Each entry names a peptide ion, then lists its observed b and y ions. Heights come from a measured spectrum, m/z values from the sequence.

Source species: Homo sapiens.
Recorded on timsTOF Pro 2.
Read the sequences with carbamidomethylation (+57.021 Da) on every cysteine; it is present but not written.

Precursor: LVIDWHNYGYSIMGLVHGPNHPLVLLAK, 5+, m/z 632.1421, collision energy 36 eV
[218.15:42] (y2)
[326.24:38] (b3)
[331.23:34] (y3)
[377.27:38] (y7^2+)
[441.27:43] (b4)
[444.32:34] (y4)
[543.39:57] (y5)
[551.34:32] (y10^2+)
[579.85:37] (y11^2+)
[627.35:54] (b5)
[648.38:48] (y12^2+)
[656.47:55] (y6)
[674.82:35] (b11^2+)
[697.92:100] (y13^2+)
[753.52:46] (y7)
[754.46:40] (y14^2+)
[764.41:35] (b6)
[782.97:56] (y15^2+)
[848.49:68] (y16^2+)
[890.58:19] (y8)
[905.03:36] (y17^2+)
[948.55:45] (y18^2+)
[1000.00:37] (b17^2+)
[1028.51:24] (b18^2+)
[1030.08:28] (y19^2+)
[1058.59:31] (y20^2+)
[1101.68:27] (y10)
[1158.70:67] (y11)
[1295.76:6] (y12)
[1394.83:4] (y13)
[1461.72:16] (b12)

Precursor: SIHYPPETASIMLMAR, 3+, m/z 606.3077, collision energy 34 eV
[299.65:53] (b5^2+)
[311.16:3] (y5^2+)
[348.18:40] (b6^2+)
[377.20:59] (y3)
[463.22:27] (b8^2+)
[490.28:52] (y4)
[501.25:29] (b4)
[542.26:40] (b10^2+)
[598.30:17] (b5)
[621.32:100] (y5)
[695.35:28] (b6)
[734.41:32] (y6)
[786.38:3] (b14^2+)
[821.44:44] (y7)
[824.39:25] (b7)
[892.47:24] (y8)
[925.44:20] (b8)
[993.52:3] (y9)
[996.48:20] (b9)
[1083.51:22] (b10)
[1327.64:3] (b12)

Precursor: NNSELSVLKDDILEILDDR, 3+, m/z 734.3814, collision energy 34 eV
[229.09:97] (b2)
[290.15:23] (y2)
[316.13:24] (b3)
[405.17:29] (y3)
[437.24:42] (y7^2+)
[445.17:41] (b4)
[518.26:54] (y4)
[550.78:69] (b10^2+)
[558.25:43] (b5)
[608.30:57] (b11^2+)
[608.81:55] (y10^2+)
[631.34:37] (y5)
[645.28:48] (b6)
[664.84:61] (b12^2+)
[672.85:50] (y11^2+)
[729.40:38] (y12^2+)
[744.35:39] (b7)
[760.38:69] (y6)
[778.93:74] (y13^2+)
[785.90:59] (b14^2+)
[822.45:56] (y14^2+)
[842.44:5] (b15^2+)
[857.44:17] (b8)
[873.47:100] (y7)
[878.99:44] (y15^2+)
[943.51:50] (y16^2+)
[986.55:36] (y8)
[987.03:97] (y17^2+)
[1044.05:56] (y18^2+)
[1100.56:50] (b10)
[1101.58:33] (y9)
[1215.59:48] (b11)
[1216.61:48] (y10)
[1328.67:29] (b12)

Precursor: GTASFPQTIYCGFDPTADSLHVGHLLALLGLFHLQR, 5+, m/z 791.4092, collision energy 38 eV
[230.11:62] (b3)
[303.18:54] (y2)
[416.26:100] (y3)
[435.75:63] (y7^2+)
[464.21:70] (b5)
[492.29:85] (y8^2+)
[553.32:35] (y4)
[561.27:55] (b6)
[640.90:72] (y11^2+)
[689.33:48] (b7)
[700.39:55] (y5)
[790.37:40] (b8)
[794.48:45] (y14^2+)
[813.47:44] (y6)
[844.01:53] (y15^2+)
[870.49:75] (y7)
[903.46:68] (b9)
[912.54:35] (y16^2+)
[983.58:39] (y8)
[1066.52:26] (b10)
[1070.11:45] (y19^2+)
[1096.66:55] (y9)
[1105.63:34] (y20^2+)
[1156.16:56] (y21^2+)
[1167.70:18] (y10)
[1204.68:94] (y22^2+)
[1226.55:29] (b11)
[1262.20:61] (y23^2+)
[1283.57:15] (b12)
[1335.73:59] (y24^2+)

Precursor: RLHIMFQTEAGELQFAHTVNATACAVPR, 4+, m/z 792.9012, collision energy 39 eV
[326.19:80] (b5^2+)
[407.25:45] (b3)
[514.28:55] (b8^2+)
[520.34:38] (b4)
[602.31:82] (y5)
[642.83:100] (b11^2+)
[648.83:45] (y12^2+)
[651.38:52] (b5)
[673.35:34] (y6)
[707.35:66] (b12^2+)
[757.88:26] (y14^2+)
[774.39:65] (y7)
[798.44:44] (b6)
[878.45:53] (y16^2+)
[926.50:36] (b7)
[959.47:56] (y9)
[971.48:47] (y18^2+)
[1007.00:79] (y19^2+)
[1027.55:65] (b8)
[1058.54:35] (y10)
[1071.52:28] (y20^2+)
[1122.05:48] (y21^2+)

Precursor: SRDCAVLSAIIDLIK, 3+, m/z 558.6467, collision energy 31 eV
[295.62:37] (b5^2+)
[345.16:41] (b6^2+)
[359.17:9] (b3)
[373.28:29] (y3)
[436.78:21] (y8^2+)
[488.31:25] (y4)
[519.20:25] (b4)
[590.24:36] (b5)
[601.39:31] (y5)
[689.30:100] (b6)
[714.48:47] (y6)
[785.51:25] (y7)
[802.39:36] (b7)
[872.55:32] (y8)
[889.42:17] (b8)
[960.46:14] (b9)
[985.63:7] (y9)
[1073.54:29] (b10)
[1527.82:2] (b14)

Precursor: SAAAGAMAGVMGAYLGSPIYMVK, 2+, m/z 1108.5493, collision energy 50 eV
[230.11:100] (b3)
[377.22:57] (y3)
[429.21:67] (b6)
[560.25:65] (b7)
[631.29:67] (b8)
[688.31:78] (b9)
[750.42:66] (y6)
[787.38:93] (b10)
[837.45:51] (y7)
[894.48:40] (y8)
[918.42:18] (b11)
[975.44:60] (b12)
[1046.48:46] (b13)
[1170.62:46] (y10)
[1298.68:57] (y12)
[1429.72:20] (y13)
[1528.79:24] (y14)
[1585.81:58] (y15)

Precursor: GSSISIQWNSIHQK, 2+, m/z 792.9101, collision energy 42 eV
[412.23:45] (y3)
[545.29:67] (b6)
[612.35:69] (y5)
[673.35:100] (b7)
[726.39:48] (y6)
[912.47:78] (y7)
[973.47:48] (b9)
[1040.53:38] (y8)
[1240.64:32] (y10)
[1353.73:53] (y11)

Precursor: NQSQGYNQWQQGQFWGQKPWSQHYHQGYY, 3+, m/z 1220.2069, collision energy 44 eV
[330.14:42] (b3)
[530.22:51] (y4)
[678.28:54] (b6)
[889.91:79] (y14^2+)
[920.39:41] (b8)
[1095.46:34] (y8)
[1213.05:39] (y19^2+)
[1234.52:49] (b10)
[1239.06:100] (b20^2+)
[1346.61:57] (b22^2+)
[1565.20:40] (b25^2+)
[1601.21:55] (y25^2+)

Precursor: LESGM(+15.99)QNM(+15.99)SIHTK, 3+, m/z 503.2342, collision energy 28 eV
[385.22:70] (y3)
[498.30:52] (y4)
[561.26:100] (y9^2+)
[585.34:66] (y5)
[662.28:49] (b6)
[681.29:92] (b12^2+)
[697.81:61] (y12^2+)
[732.37:17] (y6)
[776.32:8] (b7)
[846.41:28] (y7)
[1361.58:8] (b12)

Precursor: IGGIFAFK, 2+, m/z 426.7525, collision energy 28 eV
[228.13:16] (b3)
[294.18:14] (y2)
[341.22:8] (b4)
[365.22:19] (y3)
[512.29:17] (y4)
[559.32:4] (b6)
[625.37:14] (y5)
[682.39:45] (y6)
[739.41:100] (y7)